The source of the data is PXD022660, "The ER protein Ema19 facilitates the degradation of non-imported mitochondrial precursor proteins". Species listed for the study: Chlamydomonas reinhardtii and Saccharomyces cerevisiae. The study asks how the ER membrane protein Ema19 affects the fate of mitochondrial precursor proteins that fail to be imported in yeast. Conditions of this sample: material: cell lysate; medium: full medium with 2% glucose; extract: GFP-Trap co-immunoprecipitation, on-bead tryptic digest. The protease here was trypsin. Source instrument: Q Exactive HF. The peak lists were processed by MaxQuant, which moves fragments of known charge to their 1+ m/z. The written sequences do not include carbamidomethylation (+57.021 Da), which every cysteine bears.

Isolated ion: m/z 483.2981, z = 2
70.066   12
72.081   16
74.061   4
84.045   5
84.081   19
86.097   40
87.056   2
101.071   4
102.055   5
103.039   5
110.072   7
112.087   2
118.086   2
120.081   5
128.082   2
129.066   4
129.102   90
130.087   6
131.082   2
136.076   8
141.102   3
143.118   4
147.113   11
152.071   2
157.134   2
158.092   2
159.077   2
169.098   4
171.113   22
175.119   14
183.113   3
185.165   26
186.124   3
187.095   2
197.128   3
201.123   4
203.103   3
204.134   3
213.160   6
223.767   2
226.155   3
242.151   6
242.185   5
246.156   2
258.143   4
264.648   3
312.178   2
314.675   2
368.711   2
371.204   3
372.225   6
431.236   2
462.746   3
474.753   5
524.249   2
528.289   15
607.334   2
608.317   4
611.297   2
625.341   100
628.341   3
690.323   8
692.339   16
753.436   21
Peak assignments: imm P (70.066) | imm V (72.081) | imm Q-17 (84.045) | imm K-17 (84.081) | imm L/I (86.097) | imm Q (101.071) | imm R-17 (112.087) | y1-17 (158.092) | y1 (175.119) | a2 (185.165) | b2 (213.160) | internal KP (226.155) | internal IK (242.185) | y2 (246.156) | y5^2 (264.648) | y7-17^2 (368.711) | y4 (431.236) | y5 (528.289) | y6-17 (608.317) | y6 (625.341) | y7 (753.436)
Top candidate: VIKPPGQAR (confidence 0.99)
Mods: none
Formula: C43H76N14O11
Calculated monoisotopic mass: 964.5818 Da
Precursor error: -0.2 ppm
Matched intensity: 52%
Bonds covered: 6 of 8
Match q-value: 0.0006
Residues whose order the peaks leave open: V1-I2, G6-Q7